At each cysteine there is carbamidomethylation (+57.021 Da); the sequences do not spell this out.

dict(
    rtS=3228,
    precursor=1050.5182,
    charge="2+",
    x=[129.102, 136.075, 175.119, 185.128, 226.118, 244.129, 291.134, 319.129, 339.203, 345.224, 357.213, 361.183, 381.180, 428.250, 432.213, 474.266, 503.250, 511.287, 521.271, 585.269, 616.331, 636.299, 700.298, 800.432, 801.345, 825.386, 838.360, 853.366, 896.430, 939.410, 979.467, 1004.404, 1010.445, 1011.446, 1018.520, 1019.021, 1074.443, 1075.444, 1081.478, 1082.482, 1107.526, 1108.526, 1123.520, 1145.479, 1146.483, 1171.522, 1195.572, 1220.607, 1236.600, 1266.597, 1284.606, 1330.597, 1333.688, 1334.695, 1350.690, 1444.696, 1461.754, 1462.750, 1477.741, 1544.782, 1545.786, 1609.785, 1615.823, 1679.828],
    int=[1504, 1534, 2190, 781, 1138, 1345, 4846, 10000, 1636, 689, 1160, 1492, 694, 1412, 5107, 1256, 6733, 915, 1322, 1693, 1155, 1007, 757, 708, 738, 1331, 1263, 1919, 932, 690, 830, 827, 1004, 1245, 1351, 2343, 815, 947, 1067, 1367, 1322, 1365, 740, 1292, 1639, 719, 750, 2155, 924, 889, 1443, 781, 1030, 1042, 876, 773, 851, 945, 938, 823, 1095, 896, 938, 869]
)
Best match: DKLAM(ox)QIIQM(ox)AGMYLGER, 99%
PTMs: oxidation on M5 and oxidation on M10; Calculated mass: 2099.0214 Da; Precursor mass error: +0.2 ppm; Intensity explained: 35%; Bond coverage: 10 of 17; Observed mass: 2099.022 Da; Order not fixed by the main ion series: D1-K2, M5-I7, Q9-M10, G12-Y14, G16-E17
Matched peaks:
prec-CH4SO++ 13C	1019.021
y1+	175.119
y11-CH4SO+	1220.607
b3-H2O+	339.203
Imm-Y	136.075
y3+	361.183
y11+	1284.606
b4+	428.250
y10-CH4SO+ 13C	1108.526
prec-CH4SO++	1018.520
b2+	244.129
y7+	825.386
y10-CH4SO+	1107.526
y4+	474.266
b3+	357.213
b2-H2O+	226.118
y12-CH4SO+ 13C	1334.695
y12-CH4SO+	1333.688
y13-CH4SO+ 13C	1462.750
y8+	896.430
b5-CH4SO+	511.287
y11-H2O+	1266.597
y15-CH4SO+	1679.828
y13-CH4SO+	1461.754
y9-CH4SO+	979.467
y10+	1171.522

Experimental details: The sample was taken from Prevotella intermedia ATCC 25611 = DSM 20706. Sample conditions: strain: ATCC 25611. The digestion used trypsin. Instrument of acquisition: Orbitrap Fusion Lumos.